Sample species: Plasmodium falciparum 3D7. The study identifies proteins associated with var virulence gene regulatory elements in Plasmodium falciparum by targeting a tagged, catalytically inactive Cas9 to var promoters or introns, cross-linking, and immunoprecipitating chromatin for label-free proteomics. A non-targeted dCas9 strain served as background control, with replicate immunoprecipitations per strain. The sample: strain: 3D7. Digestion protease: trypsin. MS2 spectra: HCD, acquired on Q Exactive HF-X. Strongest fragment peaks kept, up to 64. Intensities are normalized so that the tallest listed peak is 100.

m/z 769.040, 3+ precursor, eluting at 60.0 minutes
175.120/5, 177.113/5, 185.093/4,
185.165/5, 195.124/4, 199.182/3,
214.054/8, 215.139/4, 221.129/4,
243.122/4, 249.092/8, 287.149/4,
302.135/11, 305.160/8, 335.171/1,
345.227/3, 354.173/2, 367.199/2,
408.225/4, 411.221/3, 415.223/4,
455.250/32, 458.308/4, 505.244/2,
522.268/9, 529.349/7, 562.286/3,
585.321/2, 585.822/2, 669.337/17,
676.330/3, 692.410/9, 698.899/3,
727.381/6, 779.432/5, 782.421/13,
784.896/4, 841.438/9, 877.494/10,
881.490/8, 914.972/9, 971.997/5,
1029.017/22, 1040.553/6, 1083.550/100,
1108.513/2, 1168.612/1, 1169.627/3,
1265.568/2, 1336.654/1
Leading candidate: TM(+15.99)NNFLDREQYGQYALAVR [firm, 99%]
Modified residues: oxidation on M2 | Calculated mass: 2304.0957 Da | Explained intensity: 29% | Cleavages seen: 14 of 18 | Protein: Desmoglein-1 (DSG1, Q02413)
Identified fragments: [(175.120, "y1 +R"), (345.227, "y3 +AV"), (458.308, "y4 +L"), (529.349, "y5 +A"), (692.410, "y6 +Y"), (877.494, "y8 +GQ"), (1040.553, "y9 +Y"), (1168.612, "y10 +Q"), (727.381, "y12^2 +RE"), (784.896, "y13^2 +D"), (841.438, "y14^2 +L"), (914.972, "y15^2 +F"), (971.997, "y16^2 +N"), (1029.017, "y17^2 +N"), (249.092, "b2 +TM(+15.99)"), (1265.568, "b10"), (185.093, "b2-CH4SO")]